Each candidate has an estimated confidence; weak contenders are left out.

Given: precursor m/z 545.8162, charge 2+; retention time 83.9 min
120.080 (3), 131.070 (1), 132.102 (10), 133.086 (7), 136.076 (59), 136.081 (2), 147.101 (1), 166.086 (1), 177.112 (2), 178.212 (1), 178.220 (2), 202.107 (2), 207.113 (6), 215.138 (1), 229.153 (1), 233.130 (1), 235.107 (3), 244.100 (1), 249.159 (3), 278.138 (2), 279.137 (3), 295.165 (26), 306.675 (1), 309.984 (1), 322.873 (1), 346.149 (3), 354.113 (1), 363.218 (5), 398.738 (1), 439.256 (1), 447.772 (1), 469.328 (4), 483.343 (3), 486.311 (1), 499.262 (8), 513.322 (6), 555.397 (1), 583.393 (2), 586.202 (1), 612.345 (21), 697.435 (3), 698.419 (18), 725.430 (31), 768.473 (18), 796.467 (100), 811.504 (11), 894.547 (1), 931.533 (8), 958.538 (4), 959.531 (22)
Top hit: RQVDLLAYI (high, 99%)
Mods: none
Mass error: -0.4 ppm
Backbone bonds with an ion: 5 of 8
Taxon: Homo sapiens
Neutral mass: 1089.618 Da
Assignments: 132.102 (y1); 136.076 (immonium Y); 207.113 (int(AY-CO)); 235.107 (int(AY)); 295.165 (y2); 306.675 (b5++); 363.218 (b6++); 398.738 (b7++); 499.262 (b4); 612.345 (b5); 697.435 (a6); 725.430 (b6); 768.473 (a7); 796.467 (b7); 931.533 (a8); 959.531 (b8)
Apparently also in the isolation window: RVTLLDLM(ox)I (2+), giving 279.137 (y2); 583.393 (b5); 698.419 (b6); 811.504 (b7); 958.538 (b8)

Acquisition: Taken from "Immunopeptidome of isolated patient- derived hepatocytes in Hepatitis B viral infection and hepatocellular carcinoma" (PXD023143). Source organism: Homo sapiens. The sample: extract: HLA-I bound peptides (immunoprecipitation). Prep note: protease digestion skipped. Peptides were fragmented with HCD and the spectra were recorded on Orbitrap Fusion Lumos.